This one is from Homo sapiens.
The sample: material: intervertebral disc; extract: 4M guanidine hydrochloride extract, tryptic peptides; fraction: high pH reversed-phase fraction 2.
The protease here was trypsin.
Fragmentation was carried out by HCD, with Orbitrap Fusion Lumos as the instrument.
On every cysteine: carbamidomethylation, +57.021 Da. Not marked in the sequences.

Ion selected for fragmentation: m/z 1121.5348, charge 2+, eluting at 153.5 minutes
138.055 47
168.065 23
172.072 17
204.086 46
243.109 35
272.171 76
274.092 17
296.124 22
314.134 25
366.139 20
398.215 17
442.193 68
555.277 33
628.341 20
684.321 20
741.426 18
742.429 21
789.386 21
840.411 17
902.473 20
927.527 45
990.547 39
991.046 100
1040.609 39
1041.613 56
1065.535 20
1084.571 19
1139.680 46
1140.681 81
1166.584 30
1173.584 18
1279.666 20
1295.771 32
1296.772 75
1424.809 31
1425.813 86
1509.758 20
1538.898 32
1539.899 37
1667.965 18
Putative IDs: no confident match